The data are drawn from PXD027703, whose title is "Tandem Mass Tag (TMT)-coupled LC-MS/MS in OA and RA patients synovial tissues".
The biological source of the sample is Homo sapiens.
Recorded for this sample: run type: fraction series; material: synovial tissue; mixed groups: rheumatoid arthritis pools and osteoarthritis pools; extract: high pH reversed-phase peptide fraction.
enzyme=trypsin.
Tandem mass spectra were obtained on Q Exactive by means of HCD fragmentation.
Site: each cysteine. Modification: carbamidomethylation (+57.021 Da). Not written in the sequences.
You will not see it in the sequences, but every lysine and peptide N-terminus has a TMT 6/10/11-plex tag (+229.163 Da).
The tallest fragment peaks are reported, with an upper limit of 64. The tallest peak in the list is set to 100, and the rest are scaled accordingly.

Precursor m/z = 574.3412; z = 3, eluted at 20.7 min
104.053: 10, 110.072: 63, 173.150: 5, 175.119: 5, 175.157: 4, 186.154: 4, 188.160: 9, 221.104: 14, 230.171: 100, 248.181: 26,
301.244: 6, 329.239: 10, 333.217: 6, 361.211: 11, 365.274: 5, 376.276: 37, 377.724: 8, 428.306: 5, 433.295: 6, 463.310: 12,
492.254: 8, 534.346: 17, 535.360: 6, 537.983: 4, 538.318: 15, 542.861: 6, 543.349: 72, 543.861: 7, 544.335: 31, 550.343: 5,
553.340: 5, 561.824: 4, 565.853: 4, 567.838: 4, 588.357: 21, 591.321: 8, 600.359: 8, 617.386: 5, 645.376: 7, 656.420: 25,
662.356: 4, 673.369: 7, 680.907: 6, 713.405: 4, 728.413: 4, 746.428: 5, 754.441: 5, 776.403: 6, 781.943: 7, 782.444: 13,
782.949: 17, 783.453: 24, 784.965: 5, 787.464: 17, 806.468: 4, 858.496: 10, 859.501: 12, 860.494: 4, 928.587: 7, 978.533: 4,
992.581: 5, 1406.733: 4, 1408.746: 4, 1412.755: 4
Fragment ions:
mz,ion
376.276,y(1)
588.357,y(3)
565.853,y(6)²⁺
680.907,y(8)²⁺
361.211,b(1)
492.254,b(2)
591.321,b(3)
662.356,b(4)
776.403,b(5)
673.369,b(8)²⁺
928.587,y(4)-NH3
333.217,a(1)
104.053,immonium M
230.171,whole tag
Sequence: MMVANKPDK 99%
Modified residues: only the fixed ones; Chemical formula: C67[13C]12H136N15[15N]3O19S2; Calculated mass: 1719.9984 Da; Bond coverage: 7 of 8; Organism: Homo sapiens